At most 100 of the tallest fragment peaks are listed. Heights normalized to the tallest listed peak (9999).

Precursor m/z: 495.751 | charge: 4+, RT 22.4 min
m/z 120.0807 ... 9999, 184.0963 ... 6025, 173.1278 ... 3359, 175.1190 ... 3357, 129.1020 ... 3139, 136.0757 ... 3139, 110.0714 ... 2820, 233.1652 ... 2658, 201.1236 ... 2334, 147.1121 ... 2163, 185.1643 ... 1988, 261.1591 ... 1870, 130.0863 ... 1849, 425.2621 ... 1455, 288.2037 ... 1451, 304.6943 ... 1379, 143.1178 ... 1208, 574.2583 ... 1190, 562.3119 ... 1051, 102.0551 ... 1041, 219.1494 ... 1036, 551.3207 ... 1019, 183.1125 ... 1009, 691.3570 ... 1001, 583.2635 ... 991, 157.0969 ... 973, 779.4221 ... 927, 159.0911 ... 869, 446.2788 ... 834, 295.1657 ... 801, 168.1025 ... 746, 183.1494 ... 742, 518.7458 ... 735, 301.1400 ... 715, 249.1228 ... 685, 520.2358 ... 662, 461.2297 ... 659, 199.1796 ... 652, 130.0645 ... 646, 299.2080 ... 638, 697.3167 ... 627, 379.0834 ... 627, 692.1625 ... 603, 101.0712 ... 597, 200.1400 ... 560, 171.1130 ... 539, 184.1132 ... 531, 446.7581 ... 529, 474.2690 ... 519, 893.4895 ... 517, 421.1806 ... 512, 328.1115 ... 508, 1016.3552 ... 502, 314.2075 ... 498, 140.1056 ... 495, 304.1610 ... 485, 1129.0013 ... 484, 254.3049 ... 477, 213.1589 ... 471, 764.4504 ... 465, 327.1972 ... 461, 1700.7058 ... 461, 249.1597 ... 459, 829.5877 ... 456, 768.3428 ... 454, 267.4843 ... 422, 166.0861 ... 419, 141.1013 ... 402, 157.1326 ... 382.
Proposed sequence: LFVGGIK(+100.02)EDTEEHHLR
Estimated confidence: very likely, 90%
Also possible: IFVGGIK(+100.02)EDTEEHHLR [long shot, 10%]
Modified residues: succinylation on K7
Formula: C87H134N24O29
Calculated monoisotopic mass: 1978.9749 Da
Share of listed intensity explained: 38%
Cleavages seen: 11 of 15
Peak assignments for the first candidate:
mz,ion
102.0551,imm(E)
110.0714,imm(H)
120.0807,imm(F)
175.1190,y1
233.1652,a2
261.1591,b2
288.2037,y2
425.2621,y3
446.2788,a5
461.2297,y7^2
474.2690,b5
518.7458,y8^2
562.3119,y4
574.2583,y9-H2O^2
583.2635,y9^2
691.3570,y5
697.3167,y10^2

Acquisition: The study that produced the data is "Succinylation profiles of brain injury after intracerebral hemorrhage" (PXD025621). Organism(s): Mus musculus. Sample conditions: strain: C57BL/6; material: brain tissue; treatment: sham (saline injection); time: 3 days after surgery; extract: succinyllysine-enriched peptides. Digestion: trypsin. Instrument = Q Exactive HF; fragmentation = HCD.